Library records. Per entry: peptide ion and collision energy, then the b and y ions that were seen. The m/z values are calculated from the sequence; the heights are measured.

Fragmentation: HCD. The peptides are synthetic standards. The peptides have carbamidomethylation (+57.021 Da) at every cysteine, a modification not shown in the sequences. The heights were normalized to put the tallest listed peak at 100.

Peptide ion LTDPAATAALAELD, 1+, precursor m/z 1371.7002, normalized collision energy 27
569.293;14 = b6,
670.341;30 = b7,
741.378;49 = b8,
803.415;9 = y8,
812.415;100 = b9,
925.499;96 = b10,
996.536;66 = b11,
1042.542;17 = y11,
1125.579;97 = b12,
1238.663;48 = b13

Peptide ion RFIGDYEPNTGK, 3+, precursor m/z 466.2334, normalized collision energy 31
147.113;8 = y1,
204.134;5 = y2,
258.642;18 = y5 2+,
304.177;5 = b2,
305.182;15 = y3,
417.261;10 = b3,
419.225;10 = y4,
474.282;8 = b4,
516.278;83 = y5,
589.309;100 = b5,
645.320;5 = y6,
752.373;35 = b6,
808.384;2 = y7,
881.415;7 = b7

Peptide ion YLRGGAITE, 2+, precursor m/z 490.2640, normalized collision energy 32
148.060;70 = y1,
249.108;89 = y2,
277.155;1 = b2,
416.737;10 = b8 2+,
433.256;6 = b3,
490.277;3 = b4,
547.299;3 = b5,
618.336;79 = b6,
731.420;100 = b7,
816.457;3 = y8,
832.468;25 = b8

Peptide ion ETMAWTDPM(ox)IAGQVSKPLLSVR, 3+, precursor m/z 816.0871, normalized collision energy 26
175.119;4 = y1,
231.098;8 = b2,
361.219;2 = y3,
362.138;12 = b3,
433.175;13 = b4,
592.362;4 = y11 2+,
619.254;9 = b5,
627.880;3 = y12 2+,
684.440;13 = y6,
720.302;2 = b6,
806.466;92 = y15 2+,
812.535;2 = y7,
863.980;45 = y16 2+,
899.567;6 = y8,
914.503;100 = y17 2+,
998.636;4 = y9,
1007.543;77 = y18 2+,
1043.062;32 = y19 2+,
1108.582;7 = y20 2+,
1183.716;9 = y11,
1254.753;7 = y12,
1367.837;2 = y13

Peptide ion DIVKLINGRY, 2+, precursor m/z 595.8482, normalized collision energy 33
182.081;8 = y1,
229.118;72 = b2,
328.187;14 = b3,
338.182;1 = y2,
395.204;25 = y3,
432.259;34 = y7 2+,
456.282;7 = b4,
481.793;20 = y8 2+,
505.311;2 = b9 2+,
509.247;25 = y4,
538.335;3 = y9 2+,
569.366;20 = b5,
622.331;64 = y5,
682.450;6 = b6,
735.415;100 = y6,
863.510;68 = y7,
962.578;26 = y8

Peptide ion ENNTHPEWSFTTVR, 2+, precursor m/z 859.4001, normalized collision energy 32
175.119;7 = y1,
244.093;4 = b2,
358.136;3 = b3,
375.235;2 = y3,
459.183;4 = b4,
476.283;2 = y4,
561.783;4 = y9 2+,
596.242;11 = b5,
623.351;2 = y5,
630.312;3 = y10 2+,
680.836;1 = y11 2+,
710.383;6 = y6,
737.857;2 = y12 2+,
794.879;2 = y13 2+,
896.462;11 = y7,
1025.505;6 = y8,
1122.558;100 = y9,
1259.617;10 = y10,
1360.664;2 = y11

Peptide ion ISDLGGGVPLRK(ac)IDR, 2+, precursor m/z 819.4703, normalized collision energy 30
175.119;31 = y1,
201.123;2 = b2,
316.150;7 = b3,
470.290;3 = y7 2+,
548.335;2 = y9 2+,
573.336;3 = y4,
605.357;3 = y11 2+,
661.899;100 = y12 2+,
699.367;2 = b8,
719.412;7 = y13 2+,
762.928;3 = y14 2+,
1065.605;2 = b11,
1463.822;22 = b14

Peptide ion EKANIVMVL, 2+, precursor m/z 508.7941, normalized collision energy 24
132.102;39 = y1,
231.170;41 = y2,
258.145;1 = b2,
328.192;10 = b6 2+,
362.211;9 = y3,
393.713;25 = b7 2+,
443.247;12 = b8 2+,
461.279;4 = y4,
556.309;8 = b5,
655.377;30 = b6,
786.418;100 = b7,
885.486;45 = b8

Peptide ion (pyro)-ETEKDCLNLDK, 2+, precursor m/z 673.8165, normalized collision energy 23
147.113;86 = y1,
262.140;100 = y2,
375.224;49 = y3,
470.225;13 = b4,
486.708;7 = b8 2+,
489.267;49 = y4,
503.255;71 = y8 2+,
567.777;18 = y9 2+,
585.251;62 = b5,
602.351;16 = y5,
618.300;6 = y10 2+,
745.282;23 = b6,
762.381;53 = y6,
858.366;37 = b7,
877.408;68 = y7,
972.409;29 = b8,
1085.493;38 = b9,
1200.520;91 = b10

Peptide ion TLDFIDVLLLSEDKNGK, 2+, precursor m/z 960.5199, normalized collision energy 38
147.113;14 = y1,
204.134;24 = y2,
215.139;53 = b2,
318.177;28 = y3,
330.166;100 = b3,
446.272;23 = y4,
477.234;23 = b4,
561.299;22 = y5,
690.342;13 = y6,
777.374;34 = y7,
890.458;29 = y8,
1003.542;24 = y9,
1116.626;22 = y10,
1330.721;17 = y12

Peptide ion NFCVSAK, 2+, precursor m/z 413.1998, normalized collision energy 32
147.113;38 = y1,
218.150;32 = y2,
262.119;13 = b2,
282.644;4 = y5 2+,
305.182;94 = y3,
356.178;6 = y6 2+,
404.250;77 = y4,
422.149;5 = b3,
564.281;100 = y5,
711.349;22 = y6